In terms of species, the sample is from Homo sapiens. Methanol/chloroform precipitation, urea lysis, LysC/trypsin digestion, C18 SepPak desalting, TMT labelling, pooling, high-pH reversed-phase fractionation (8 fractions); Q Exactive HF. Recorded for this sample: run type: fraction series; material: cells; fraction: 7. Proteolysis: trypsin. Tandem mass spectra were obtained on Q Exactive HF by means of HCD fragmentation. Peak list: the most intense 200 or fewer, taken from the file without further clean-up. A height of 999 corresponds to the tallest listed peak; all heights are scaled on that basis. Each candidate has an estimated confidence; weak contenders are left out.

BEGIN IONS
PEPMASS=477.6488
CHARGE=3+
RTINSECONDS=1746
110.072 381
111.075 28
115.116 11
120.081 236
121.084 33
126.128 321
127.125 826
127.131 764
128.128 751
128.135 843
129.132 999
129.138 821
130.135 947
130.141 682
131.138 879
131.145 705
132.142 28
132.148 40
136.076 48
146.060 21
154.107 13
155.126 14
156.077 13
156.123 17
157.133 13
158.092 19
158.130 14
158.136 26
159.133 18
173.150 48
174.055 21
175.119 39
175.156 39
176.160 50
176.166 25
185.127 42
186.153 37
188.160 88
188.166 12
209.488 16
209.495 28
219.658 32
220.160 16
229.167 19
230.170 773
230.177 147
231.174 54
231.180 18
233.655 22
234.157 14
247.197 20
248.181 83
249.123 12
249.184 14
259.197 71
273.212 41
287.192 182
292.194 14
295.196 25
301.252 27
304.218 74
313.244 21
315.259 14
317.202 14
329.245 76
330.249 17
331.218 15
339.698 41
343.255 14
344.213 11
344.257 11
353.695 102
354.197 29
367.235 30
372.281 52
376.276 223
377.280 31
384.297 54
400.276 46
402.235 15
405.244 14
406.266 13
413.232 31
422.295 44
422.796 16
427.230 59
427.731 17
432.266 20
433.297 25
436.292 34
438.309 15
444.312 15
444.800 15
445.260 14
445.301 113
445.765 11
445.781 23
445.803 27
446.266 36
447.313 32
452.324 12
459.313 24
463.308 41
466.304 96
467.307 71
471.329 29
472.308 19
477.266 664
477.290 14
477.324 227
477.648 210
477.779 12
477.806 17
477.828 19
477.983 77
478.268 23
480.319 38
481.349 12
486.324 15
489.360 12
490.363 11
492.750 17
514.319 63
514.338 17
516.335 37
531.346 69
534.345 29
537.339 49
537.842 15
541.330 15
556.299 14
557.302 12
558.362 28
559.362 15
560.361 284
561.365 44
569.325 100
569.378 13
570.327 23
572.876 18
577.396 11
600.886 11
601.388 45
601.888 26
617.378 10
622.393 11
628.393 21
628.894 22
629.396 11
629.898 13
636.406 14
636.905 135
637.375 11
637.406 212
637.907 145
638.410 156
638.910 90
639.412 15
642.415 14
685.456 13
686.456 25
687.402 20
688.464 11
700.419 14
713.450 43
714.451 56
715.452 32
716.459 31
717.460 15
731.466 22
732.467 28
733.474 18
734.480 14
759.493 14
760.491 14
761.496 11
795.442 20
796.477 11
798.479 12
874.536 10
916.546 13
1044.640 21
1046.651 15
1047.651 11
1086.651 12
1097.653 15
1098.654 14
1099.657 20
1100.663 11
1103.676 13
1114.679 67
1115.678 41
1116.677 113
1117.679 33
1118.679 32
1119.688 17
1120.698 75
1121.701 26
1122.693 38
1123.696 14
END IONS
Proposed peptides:
* (tmt)-GLNK(tmt)PSK(tmt): 99%
Modifications: a TMT 6/10/11-plex tag on the N-terminus, a TMT 6/10/11-plex tag on K4 and a TMT 6/10/11-plex tag on K7
Theoretical neutral mass: 1429.9225 Da
Intensity explained: 62%
Bond coverage: 6 of 6
Source protein: Microtubule-actin cross-linking factor 1, isoforms 6/7 (MACF1, O94854)
Marked peaks: 126.128 is tag reporter | 127.125 is tag reporter | 127.131 is tag reporter | 128.128 is tag reporter | 128.135 is tag reporter | 129.132 is tag reporter | 129.138 is tag reporter | 130.135 is tag reporter | 130.141 is tag reporter | 131.138 is tag reporter | 131.145 is tag reporter | 132.142 is tag reporter isotope | 132.148 is tag reporter isotope | 230.170 is intact tag | 231.174 is intact tag isotope | 259.197 is a1 | 287.192 is b1 | 372.281 is a2 | 376.276 is y1 | 377.280 is y1 isotope | 400.276 is b2 | 436.292 is b4(2+) | 445.301 is y2-H2O | 459.313 is y4(2+) | 463.308 is y2 | 477.648 is precursor(3+) | 486.324 is a3 | 514.319 is b3 | 516.335 is y5(2+) | 560.361 is y3 | 561.365 is y3 isotope | 572.876 is y6(2+)